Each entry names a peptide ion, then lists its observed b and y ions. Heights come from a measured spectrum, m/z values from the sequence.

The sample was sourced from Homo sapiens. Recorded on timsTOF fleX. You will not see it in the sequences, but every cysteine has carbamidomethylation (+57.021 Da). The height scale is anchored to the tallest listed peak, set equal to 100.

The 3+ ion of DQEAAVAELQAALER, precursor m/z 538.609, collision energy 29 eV
<peaks>
{"mz": 614.278, "i": 47} b6
{"mz": 814.358, "i": 66} b8
{"mz": 927.442, "i": 40} b9
{"mz": 929.505, "i": 58} y8
{"mz": 1000.542, "i": 100} y9
</peaks>

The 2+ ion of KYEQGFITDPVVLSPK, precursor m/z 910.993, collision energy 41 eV
<peaks>
{"mz": 866.441, "i": 37} b7
{"mz": 955.546, "i": 37} y9
{"mz": 967.488, "i": 46} b8
{"mz": 1068.630, "i": 77} y10
{"mz": 1082.515, "i": 100} b9
</peaks>

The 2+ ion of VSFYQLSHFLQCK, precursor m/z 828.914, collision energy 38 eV
<peaks>
{"mz": 625.298, "i": 17} b5
{"mz": 919.445, "i": 33} y7
{"mz": 962.473, "i": 23} b8
{"mz": 1032.530, "i": 55} y8
{"mz": 1109.542, "i": 42} b9
{"mz": 1160.588, "i": 47} y9
{"mz": 1222.625, "i": 82} b10
{"mz": 1350.684, "i": 100} b11
</peaks>

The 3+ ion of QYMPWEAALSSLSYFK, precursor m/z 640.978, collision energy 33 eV
<peaks>
{"mz": 744.393, "i": 31} y6
{"mz": 831.425, "i": 31} y7
{"mz": 906.381, "i": 84} b7
{"mz": 944.509, "i": 91} y8
{"mz": 1015.546, "i": 100} y9
</peaks>

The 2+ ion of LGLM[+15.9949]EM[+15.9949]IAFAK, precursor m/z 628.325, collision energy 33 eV
<peaks>
{"mz": 825.417, "i": 92} y7
{"mz": 891.431, "i": 37} b8
{"mz": 972.453, "i": 100} y8
{"mz": 1038.500, "i": 55} b9
{"mz": 1109.537, "i": 82} b10
{"mz": 1142.558, "i": 31} y10
</peaks>

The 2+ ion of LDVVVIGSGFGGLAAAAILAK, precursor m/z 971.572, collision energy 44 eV
<peaks>
{"mz": 696.429, "i": 58} b7
{"mz": 898.572, "i": 60} y10
{"mz": 955.594, "i": 65} y11
{"mz": 987.551, "i": 33} b10
{"mz": 1044.572, "i": 23} b11
{"mz": 1102.662, "i": 100} y12
{"mz": 1159.683, "i": 74} y13
{"mz": 1356.752, "i": 28} b15
</peaks>

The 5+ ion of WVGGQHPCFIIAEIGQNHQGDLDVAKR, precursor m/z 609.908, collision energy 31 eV
<peaks>
{"mz": 665.315, "i": 24} b6
{"mz": 690.853, "i": 100} y12^2
{"mz": 762.368, "i": 8} b7
{"mz": 840.427, "i": 55} y15^2
{"mz": 873.479, "i": 11} y8
{"mz": 875.945, "i": 68} y16^2
{"mz": 932.487, "i": 39} y17^2
{"mz": 989.029, "i": 21} y18^2
{"mz": 1001.537, "i": 19} y9
{"mz": 1022.994, "i": 30} b18^2
{"mz": 1069.467, "i": 53} b9
{"mz": 1138.596, "i": 22} y10
{"mz": 1182.551, "i": 34} b10
</peaks>

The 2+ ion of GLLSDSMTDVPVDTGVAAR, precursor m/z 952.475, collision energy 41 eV
<peaks>
{"mz": 885.479, "i": 100} y9
{"mz": 920.403, "i": 40} b9
{"mz": 984.547, "i": 13} y10
{"mz": 1019.471, "i": 58} b10
{"mz": 1099.574, "i": 25} y11
{"mz": 1200.622, "i": 39} y12
{"mz": 1331.662, "i": 14} y13
</peaks>

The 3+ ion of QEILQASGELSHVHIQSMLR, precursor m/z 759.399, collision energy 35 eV
<peaks>
{"mz": 753.896, "i": 40} y13^2
{"mz": 832.930, "i": 65} y15^2
{"mz": 884.477, "i": 42} y7
{"mz": 896.960, "i": 70} y16^2
{"mz": 953.502, "i": 62} y17^2
{"mz": 956.468, "i": 61} b9
{"mz": 983.545, "i": 100} y8
{"mz": 994.997, "i": 44} b18^2
{"mz": 1010.044, "i": 94} y18^2
{"mz": 1051.539, "i": 54} b19^2
{"mz": 1069.552, "i": 30} b10
{"mz": 1074.565, "i": 65} y19^2
{"mz": 1120.604, "i": 13} y9
{"mz": 1320.720, "i": 17} y11
</peaks>